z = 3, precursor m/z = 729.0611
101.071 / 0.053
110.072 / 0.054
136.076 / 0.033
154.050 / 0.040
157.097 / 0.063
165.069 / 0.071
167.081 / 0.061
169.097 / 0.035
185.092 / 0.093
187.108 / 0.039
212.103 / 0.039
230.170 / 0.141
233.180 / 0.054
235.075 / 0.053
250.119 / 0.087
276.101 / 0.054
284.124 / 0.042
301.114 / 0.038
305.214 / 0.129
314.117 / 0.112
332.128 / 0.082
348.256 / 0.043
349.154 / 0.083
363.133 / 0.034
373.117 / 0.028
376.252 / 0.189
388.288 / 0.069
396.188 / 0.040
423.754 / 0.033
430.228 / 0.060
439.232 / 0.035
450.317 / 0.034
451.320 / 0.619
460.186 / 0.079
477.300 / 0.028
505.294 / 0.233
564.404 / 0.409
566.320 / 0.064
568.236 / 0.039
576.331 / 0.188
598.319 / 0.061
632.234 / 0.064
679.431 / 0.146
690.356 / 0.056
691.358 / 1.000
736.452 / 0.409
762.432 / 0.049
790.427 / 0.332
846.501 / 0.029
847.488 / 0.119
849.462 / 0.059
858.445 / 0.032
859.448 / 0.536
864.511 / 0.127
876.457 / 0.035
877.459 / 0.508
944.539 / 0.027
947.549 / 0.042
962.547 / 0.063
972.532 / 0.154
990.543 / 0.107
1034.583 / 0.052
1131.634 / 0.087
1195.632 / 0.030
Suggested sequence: (+304.21)-AEADVSLPSM(+15.99)QGDLK(+304.21)
Assignment confidence: 0.99
Error: +1.0 ppm
Share of listed intensity explained: 86%
Cleavages seen: 12 of 14
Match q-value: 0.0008
Source protein: Protein AHNAK2 (AHNAK2, Q8IVF2)
Location: 3338-3352
Organism: Homo sapiens
Neutral mass: 2184.161 Da
Order not shown by the fragments: P8-M10
Peak annotations: {"691.358": "b4", "451.320": "y1", "859.448": "b6-H2O", "877.459": "b6", "736.452": "y4", "564.404": "y2", "790.427": "b5", "505.294": "b2", "376.252": "b1", "576.331": "b3", "972.532": "b7-H2O", "679.431": "y3", "305.214": "tag ion", "864.511": "y5", "847.488": "y5-NH3", "314.117": "internal PSM(+15.99)-H2O", "990.543": "b7", "185.092": "internal PS", "1131.634": "y8-CH4SO", "332.128": "internal PSM(+15.99)", "460.186": "internal PSM(+15.99)Q", "632.234": "internal PSM(+15.99)QGD", "566.320": "y8-CH4SO(2+)", "157.097": "internal PS-CO", "962.547": "a7", "598.319": "y8(2+)", "167.081": "internal PS-H2O", "849.462": "a6", "276.101": "internal M(+15.99)Q", "101.071": "imm. Q", "235.075": "internal SM(+15.99)", "1034.583": "y7-CH4SO", "762.432": "a5", "348.256": "a1", "947.549": "y6-CH4SO", "187.108": "internal VS", "301.114": "internal QGD", "169.097": "internal VS-H2O", "363.133": "internal SM(+15.99)Q", "423.754": "y5-H2O(2+)", "1195.632": "y8", "846.501": "y5-H2O", "477.300": "a2"}

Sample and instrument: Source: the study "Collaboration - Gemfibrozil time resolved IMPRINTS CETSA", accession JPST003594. The biological source of the sample is Homo sapiens. Sample conditions: strain: PC3; fraction: 7. The proteins had been digested by trypsin. Instrument and fragmentation method: Q Exactive, HCD.